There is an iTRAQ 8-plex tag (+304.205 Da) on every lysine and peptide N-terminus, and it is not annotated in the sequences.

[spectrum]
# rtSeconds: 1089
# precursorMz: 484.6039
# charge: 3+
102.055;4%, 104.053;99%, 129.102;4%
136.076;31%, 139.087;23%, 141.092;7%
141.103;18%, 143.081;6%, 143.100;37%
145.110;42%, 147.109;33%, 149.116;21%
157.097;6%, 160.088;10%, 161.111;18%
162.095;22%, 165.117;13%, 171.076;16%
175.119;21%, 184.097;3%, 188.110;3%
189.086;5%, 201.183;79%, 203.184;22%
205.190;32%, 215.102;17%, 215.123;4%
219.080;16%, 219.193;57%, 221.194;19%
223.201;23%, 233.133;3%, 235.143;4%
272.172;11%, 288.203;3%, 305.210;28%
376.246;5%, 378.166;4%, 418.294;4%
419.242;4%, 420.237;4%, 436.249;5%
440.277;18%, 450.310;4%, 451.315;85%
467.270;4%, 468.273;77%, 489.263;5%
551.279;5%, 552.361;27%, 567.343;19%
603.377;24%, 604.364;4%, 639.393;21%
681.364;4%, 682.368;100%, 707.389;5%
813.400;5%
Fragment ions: immonium M at 104.053, immonium Y at 136.076, ST-H2O internal at 171.076, ST internal at 189.086, VD internal at 215.102, MS internal at 219.080, intact tag at 305.210, a1 at 440.277, y1 at 451.315, b1 at 468.273, y2 at 552.361, b2 at 567.343, y3 at 639.393, b3 at 682.368, b4 at 813.400
Best match: YVDMSTK
Estimated probability: 99%
Formula: C50[13C]14H106N14[15N]2O19S
Share of listed intensity explained: 47%
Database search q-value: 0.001

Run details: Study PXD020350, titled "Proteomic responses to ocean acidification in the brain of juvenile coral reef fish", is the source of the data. Material from Acanthochromis polyacanthus was analysed. Sample details: material: whole brain; time: juvenile, 5 weeks old; extract: protein, tryptic peptides, SCX fractionated; mixed channels: control and elevated CO2 (short-term, long-term, inter-generational) for sensitive and tolerant parental phenotypes. The digestion used trypsin. These spectra were measured on Q Exactive HF.